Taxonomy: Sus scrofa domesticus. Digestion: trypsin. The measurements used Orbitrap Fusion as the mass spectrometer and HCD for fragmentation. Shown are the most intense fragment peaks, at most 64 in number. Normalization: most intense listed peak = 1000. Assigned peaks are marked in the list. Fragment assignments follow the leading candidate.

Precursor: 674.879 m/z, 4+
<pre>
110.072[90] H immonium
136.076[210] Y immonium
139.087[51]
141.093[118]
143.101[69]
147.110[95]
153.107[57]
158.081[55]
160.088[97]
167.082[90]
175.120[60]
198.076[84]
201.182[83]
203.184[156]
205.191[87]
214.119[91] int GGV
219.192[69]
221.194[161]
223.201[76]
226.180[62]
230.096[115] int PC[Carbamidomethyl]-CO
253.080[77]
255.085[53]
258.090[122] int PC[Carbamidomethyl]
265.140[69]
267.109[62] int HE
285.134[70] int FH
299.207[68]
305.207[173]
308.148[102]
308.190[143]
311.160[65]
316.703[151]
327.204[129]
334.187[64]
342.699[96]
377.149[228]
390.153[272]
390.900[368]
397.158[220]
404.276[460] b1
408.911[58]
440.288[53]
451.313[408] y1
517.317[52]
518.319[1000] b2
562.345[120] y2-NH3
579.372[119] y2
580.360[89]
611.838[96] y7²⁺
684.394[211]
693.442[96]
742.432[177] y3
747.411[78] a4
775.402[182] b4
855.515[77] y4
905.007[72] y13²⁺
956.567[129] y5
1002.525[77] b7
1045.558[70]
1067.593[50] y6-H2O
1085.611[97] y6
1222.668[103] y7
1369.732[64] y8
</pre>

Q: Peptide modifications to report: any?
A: Yes. Present: an iTRAQ 8-plex tag on the N-terminus, carbamidomethylation on C4 and an iTRAQ 8-plex tag on K18.

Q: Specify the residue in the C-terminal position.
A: K, that is, lysine.

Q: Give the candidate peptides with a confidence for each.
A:
#1 [iTRAQ8plex]-VNPC[Carbamidomethyl]IGGVILFHETLYQK[iTRAQ8plex] (prob. 0.99)

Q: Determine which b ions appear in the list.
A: b1, b2, b4 and b7.

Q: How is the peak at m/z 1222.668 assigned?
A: The ion at m/z 1222.668 is y7, corresponding to the last 7 residues (HETLYQK), charge 1+.

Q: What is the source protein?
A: Fructose-bisphosphate aldolase (ALDOA, A0A8D1HN75), residues 242 to 259 (other genes whose proteins hold it: 3).

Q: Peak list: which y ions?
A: y1, y2, y3, y4, y5, y6, y7, y8 and y13.